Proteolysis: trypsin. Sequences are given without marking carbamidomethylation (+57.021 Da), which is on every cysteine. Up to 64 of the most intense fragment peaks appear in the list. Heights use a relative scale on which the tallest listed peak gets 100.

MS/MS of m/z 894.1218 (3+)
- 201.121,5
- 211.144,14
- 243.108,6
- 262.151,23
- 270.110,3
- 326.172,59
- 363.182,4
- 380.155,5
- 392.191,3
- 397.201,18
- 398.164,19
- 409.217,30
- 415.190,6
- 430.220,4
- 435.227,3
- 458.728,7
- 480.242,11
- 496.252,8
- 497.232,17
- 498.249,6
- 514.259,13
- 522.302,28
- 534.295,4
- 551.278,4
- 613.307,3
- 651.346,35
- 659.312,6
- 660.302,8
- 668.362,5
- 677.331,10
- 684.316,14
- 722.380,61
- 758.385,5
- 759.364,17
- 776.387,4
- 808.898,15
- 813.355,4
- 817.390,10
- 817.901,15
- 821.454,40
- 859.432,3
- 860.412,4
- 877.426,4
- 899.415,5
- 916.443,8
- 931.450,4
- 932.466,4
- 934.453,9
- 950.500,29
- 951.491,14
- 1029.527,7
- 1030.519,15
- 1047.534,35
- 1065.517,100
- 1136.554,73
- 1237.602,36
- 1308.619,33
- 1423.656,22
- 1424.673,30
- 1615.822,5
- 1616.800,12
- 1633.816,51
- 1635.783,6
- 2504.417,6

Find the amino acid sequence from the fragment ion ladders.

Precursor m/z 894.1218, charge 3+, neutral mass 2679.344 Da.

y ions: C-terminus first, starting mass water plus a proton (19.018):
y2 262.151: +243.133 = tentatively D + K, or R + S, order unknown
y3 409.217: +147.066 = F
y4 522.302: +113.085 = L/I
y5 651.346: +129.044 = E
y6 722.380: +71.034 = A
y7 821.454: +99.074 = V
y8 950.500: +129.046 = E
y9 1065.517: +115.017 = D
y10 1136.554: +71.037 = A
y11 1237.602: +101.048 = T
y13 1423.656: +186.054 = tentatively A + D, or E + G, order unknown
From the last y ion to the intact peptide (MH+): 1256.69 = residues left unassigned

b ions in order from the N-terminus, measured from a proton (1.007):
b2 243.108: +242.101 = tentatively N + Q, order unknown
b4 415.190: +172.082 = tentatively A + T, order unknown
b5 514.259: +99.069 = V
b6 677.331: +163.072 = Y
b7 776.387: +99.056 = V
b8 877.426: +101.039 = T
b9 934.453: +57.027 = G
b10 1047.534: +113.081 = L/I
b ion 1615.822: +568.288 = residues left unassigned

Joining the ladders at b 1047.534 and y 1423.656: 210.17 = residues left unassigned

Reading, N- to C-terminus: <242.101><172.082>VYVTGL<210.17><186.054>TADEVAELF<243.133> (unresolved stretches are given as masses). I and L are not distinguished.

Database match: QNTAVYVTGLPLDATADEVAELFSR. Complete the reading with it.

QN accounts for the 242.101 gap (calc. 242.102).
TA accounts for the 172.082 gap (calc. 172.085).
PL accounts for the 210.17 gap (calc. 210.137).
DA accounts for the 186.054 gap (calc. 186.064).
SR accounts for the 243.133 gap (calc. 243.133).
Peptide mass: 2679.339 Da (calculated).

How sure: 0.99
Interpreted peaks:
1065.52	y9
1136.55	y10
722.38	y6
326.17	y5^2
1633.82	y15
821.45	y7
1237.60	y11
651.35	y5
1047.53	b10
1308.62	y12
409.22	y3
950.50	y8
522.30	y4
262.15	y2
1423.66	y13
398.16	b4-NH3
759.36	b7-NH3
497.23	b5-NH3
1030.52	b10-NH3
808.90	y15-NH3^2
211.14	int. LP
514.26	b5
1616.80	y15-NH3
677.33	b6
934.45	b9
660.30	b6-NH3
496.25	b5-H2O
916.44	b9-H2O
1029.53	b10-H2O
659.31	b6-H2O
243.11	b2
415.19	b4
201.12	int. VT
758.39	b7-H2O
1615.82	b16
776.39	b7
932.47	y8-H2O
860.41	b8-NH3
877.43	b8
392.19	y3-NH3
859.43	b8-H2O